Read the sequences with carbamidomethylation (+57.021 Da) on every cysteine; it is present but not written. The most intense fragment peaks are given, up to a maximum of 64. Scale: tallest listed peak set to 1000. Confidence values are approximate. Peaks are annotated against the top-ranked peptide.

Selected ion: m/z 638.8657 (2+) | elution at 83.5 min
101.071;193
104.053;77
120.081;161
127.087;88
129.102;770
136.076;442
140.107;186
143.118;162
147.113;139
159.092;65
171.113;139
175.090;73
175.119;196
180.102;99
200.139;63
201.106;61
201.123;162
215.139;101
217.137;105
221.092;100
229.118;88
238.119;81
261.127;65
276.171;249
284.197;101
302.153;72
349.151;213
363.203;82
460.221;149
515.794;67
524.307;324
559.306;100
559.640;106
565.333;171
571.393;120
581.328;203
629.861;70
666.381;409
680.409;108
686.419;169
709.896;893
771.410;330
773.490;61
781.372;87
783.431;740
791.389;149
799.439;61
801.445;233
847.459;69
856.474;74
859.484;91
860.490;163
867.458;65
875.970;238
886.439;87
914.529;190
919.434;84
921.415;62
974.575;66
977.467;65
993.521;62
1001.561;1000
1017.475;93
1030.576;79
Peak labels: 175.119: y1 +R; 571.393: y4 +VIK[Propionyl]; 686.419: y5 +D; 801.445: y6 +D; 914.529: y7 +L; 1001.561: y8 +S; 565.333: y9 2+ +K; 276.171: b2 +FK; 363.203: b3 +S; 783.431: y6-H2O; 629.861: precursor-H2O 2+; 120.081: Imm-F
Suggested sequence: FKSLDDVIK[Propionyl]R
How sure: 90%
PTMs: propionylation on K9 | Chemical formula: C58H97N15O17 | Calculated monoisotopic mass: 1275.7187 Da | Precursor mass error: -1.4 ppm | Intensity explained: 30% | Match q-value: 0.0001 | Measured neutral mass: 1275.717 Da | Order not fixed by the main ion series: V7-K9

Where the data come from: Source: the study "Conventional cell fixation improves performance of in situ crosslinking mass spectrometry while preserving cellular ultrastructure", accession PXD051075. The study's record names Escherichia coli and Homo sapiens. The sample was digested using trypsin. Recorded with HCD fragmentation (instrument: Orbitrap Eclipse).